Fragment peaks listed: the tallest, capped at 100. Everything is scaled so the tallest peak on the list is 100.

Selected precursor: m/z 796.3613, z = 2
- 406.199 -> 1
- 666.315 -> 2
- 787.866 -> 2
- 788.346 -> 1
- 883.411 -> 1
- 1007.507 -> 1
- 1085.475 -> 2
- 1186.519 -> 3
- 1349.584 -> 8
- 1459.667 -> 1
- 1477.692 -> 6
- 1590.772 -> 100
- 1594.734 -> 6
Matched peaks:
883.411	y6
1085.475	y8
1186.519	y9
1349.584	y10
406.199	b3
Likeliest peptide: LEYTDSSYDEK(hib)R (prob. 0.40); else another sequence or form (prob. 0.60)

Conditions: The sample was obtained from Mus musculus. Sample conditions: material: kidney. Protease for the digest: trypsin. Mass spectrometer used: timsTOF Pro. The peak lists were processed by MaxQuant, which moves fragments of known charge to their 1+ m/z.